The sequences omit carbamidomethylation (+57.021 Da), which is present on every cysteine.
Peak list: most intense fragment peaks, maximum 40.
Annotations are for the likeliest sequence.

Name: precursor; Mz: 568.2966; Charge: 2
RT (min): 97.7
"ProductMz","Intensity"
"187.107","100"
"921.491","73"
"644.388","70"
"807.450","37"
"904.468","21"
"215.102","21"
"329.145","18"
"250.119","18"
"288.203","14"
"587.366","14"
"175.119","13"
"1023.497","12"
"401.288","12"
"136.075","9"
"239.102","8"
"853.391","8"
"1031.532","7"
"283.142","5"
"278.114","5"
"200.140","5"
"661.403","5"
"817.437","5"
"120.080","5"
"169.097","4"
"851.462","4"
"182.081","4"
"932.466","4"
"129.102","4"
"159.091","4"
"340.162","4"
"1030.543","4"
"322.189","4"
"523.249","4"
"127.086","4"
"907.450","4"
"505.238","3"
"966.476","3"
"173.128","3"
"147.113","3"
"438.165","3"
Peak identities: 175.119 = y1 | 288.203 = y2 | 401.288 = y3 | 587.366 = y4 | 644.388 = y5 | 807.450 = y6 | 921.491 = y7 | 215.102 = b2 | 329.145 = b3 | 904.468 = y7-NH3 | 187.107 = a2 | 250.119 = internal NY-CO | 278.114 = internal NY | 136.075 = imm. Y | 159.091 = imm. W
Putative IDs:
1. DVNYGWIIR (high)
Modified residues: none
Formula: C53H78N14O14
Monoisotopic mass: 1134.5822 Da
Error: -3.1 ppm
Species: Homo sapiens

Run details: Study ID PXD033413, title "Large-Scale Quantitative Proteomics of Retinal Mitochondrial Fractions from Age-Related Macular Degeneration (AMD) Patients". The biological source of the sample is Homo sapiens. Experimental condition: material: retinal pigment epithelium, organelle-enriched fraction; clinical group: early AMD (Minnesota Grading System stage 2). Proteolysis: trypsin. Data were collected on Orbitrap Fusion Lumos.